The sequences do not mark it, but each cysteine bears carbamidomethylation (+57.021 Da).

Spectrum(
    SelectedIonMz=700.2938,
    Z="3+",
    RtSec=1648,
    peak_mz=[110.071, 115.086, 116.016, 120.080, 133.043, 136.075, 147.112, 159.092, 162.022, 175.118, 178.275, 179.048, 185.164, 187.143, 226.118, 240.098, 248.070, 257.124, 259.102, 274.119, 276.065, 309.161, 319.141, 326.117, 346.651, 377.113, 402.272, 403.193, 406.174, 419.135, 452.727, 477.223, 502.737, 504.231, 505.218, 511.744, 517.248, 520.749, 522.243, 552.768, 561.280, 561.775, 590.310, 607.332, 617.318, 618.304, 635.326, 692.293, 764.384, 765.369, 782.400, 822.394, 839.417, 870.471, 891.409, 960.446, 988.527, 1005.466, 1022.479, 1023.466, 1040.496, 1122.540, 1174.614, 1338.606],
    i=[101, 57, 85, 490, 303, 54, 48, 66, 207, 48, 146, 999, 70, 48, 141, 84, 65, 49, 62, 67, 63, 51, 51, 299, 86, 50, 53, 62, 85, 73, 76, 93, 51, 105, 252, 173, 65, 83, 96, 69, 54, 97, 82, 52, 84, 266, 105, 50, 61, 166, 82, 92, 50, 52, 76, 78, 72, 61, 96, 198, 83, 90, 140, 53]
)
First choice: QQQHLFGSNVTDCSGNFC - 90%
Chemical formula: C86H127N27O31S2
Precursor error: -1.8 ppm
Matched intensity: 70%
Cleavage: one end was not made by the enzyme
Order not shown by the fragments: Q3-H4, S8-N9, V10-N16
Fragment matches:
110.071 → H immonium
120.080 → F immonium
133.043 → C(cam) immonium
179.048 → y_1
240.098 → b_2-NH3
248.070 → CS internal
257.124 → b_2
259.102 → GSN internal
276.065 → DC internal
309.161 → b_5-H2O^2+
319.141 → GNF internal
326.117 → y_2
377.113 → TDC internal
406.174 → FGSN internal
419.135 → CSGN internal
504.231 → b_4-H2O
505.218 → b_4-NH3
511.744 → b_9-H2O^2+
520.749 → b_9^2+
522.243 → b_4
561.280 → b_10-H2O^2+
561.775 → b_10-NH3^2+
607.332 → a_5
617.318 → b_5-H2O
618.304 → b_5-NH3
635.326 → b_5
764.384 → b_6-H2O
765.369 → b_6-NH3
782.400 → b_6
822.394 → b_7-NH3
839.417 → b_7
1022.479 → b_9-H2O
1023.466 → b_9-NH3
1040.496 → b_9
1122.540 → b_10-NH3
1338.606 → b_12-NH3

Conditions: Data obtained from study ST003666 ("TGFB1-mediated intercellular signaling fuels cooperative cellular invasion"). In terms of species, the sample is from Homo sapiens. The study asks how leader and follower cell subpopulations, isolated from a collectively invading cancer cell population by image-guided selection (SaGA), communicate during cooperative invasion. Conditioned media from the two subpopulations were compared by label-free proteomics to define differences in their secreted proteins. The sample: material: conditioned medium; strain: leader subpopulation. Protease: trypsin. Instrument: Thermo Orbitrap Fusion Lumos Tribrid, HCD.